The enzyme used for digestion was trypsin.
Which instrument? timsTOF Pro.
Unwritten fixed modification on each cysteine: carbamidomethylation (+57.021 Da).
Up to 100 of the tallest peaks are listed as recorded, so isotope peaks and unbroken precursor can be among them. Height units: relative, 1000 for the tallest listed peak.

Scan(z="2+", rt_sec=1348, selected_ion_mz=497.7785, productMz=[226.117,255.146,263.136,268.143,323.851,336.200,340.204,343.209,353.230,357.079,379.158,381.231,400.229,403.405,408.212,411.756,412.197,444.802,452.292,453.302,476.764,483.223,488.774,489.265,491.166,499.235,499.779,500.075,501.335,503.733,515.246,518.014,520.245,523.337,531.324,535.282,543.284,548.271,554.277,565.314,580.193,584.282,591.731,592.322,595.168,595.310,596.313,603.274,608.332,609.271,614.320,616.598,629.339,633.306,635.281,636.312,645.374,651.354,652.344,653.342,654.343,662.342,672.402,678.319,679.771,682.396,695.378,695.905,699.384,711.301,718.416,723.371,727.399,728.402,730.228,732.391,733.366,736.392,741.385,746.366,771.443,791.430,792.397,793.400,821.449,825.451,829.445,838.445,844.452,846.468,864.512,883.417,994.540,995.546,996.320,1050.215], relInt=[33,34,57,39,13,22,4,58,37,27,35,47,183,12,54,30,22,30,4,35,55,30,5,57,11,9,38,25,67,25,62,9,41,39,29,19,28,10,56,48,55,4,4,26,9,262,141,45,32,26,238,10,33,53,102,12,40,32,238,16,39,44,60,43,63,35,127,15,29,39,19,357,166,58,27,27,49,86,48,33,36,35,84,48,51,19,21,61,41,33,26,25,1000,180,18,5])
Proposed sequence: (-17.03)-QRIVDGAPR 95%
Modified residues: cyclisation to pyroglutamate on the N-terminus
Monoisotopic mass: 993.5356 Da
Mass error: +6.9 ppm
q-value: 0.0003
Neutral mass: 993.542 Da
Order taken from the database: Q1-R2, P8-R9
Explained peaks:
994.540  precursor
723.371  b7
595.310  b5
614.320  y6
652.344  b6
400.229  y4
995.546  precursor M+1
727.399  y7
596.313  b5 M+1
695.378  a7
515.246  y5
728.402  y7 M+1
343.209  y3
489.265  precursor-NH3²⁺
381.231  b3
268.143  b2
353.230  a3
255.146  y2-NH3
226.117  int GAP
653.342  b6 M+1
488.774  precursor-H2O²⁺